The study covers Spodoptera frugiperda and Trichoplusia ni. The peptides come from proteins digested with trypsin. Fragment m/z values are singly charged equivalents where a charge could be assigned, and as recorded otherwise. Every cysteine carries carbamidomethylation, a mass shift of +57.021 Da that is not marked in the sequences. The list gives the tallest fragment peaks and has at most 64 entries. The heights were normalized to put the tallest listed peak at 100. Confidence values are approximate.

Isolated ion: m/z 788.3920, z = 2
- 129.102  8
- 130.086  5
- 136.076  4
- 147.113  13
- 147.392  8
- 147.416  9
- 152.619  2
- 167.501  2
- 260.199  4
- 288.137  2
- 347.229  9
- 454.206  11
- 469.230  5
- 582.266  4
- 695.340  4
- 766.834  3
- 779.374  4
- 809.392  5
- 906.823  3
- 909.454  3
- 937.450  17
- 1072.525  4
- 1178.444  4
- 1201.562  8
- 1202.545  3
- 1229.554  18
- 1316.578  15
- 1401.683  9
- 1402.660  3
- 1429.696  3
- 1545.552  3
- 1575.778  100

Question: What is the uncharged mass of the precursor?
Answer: 1574.769 Da, calculated as (m/z − 1.00728) × 2.

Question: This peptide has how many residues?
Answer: It has 13 residues.

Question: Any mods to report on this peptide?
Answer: Yes. Modification list: cyclisation to pyroglutamate on the N-terminus.

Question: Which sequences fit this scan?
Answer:
1) (-17.03)-QRADQLNQYESLK, confident, 99%

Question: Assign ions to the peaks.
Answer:
y1-H2O: 129.102
y1-NH3: 130.086
Imm-Y: 136.076
y1: 147.113
y2: 260.199
y3: 347.229
b4: 454.206
b8(2+): 469.230
b5: 582.266
b6: 695.340
prec-H2O(2+): 779.374
b7: 809.392
a8: 909.454
b8: 937.450
a10: 1201.562
b10: 1229.554
b11: 1316.578
a12: 1401.683
b12: 1429.696
prec: 1575.778

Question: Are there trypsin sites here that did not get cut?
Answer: 1 altogether: after R2.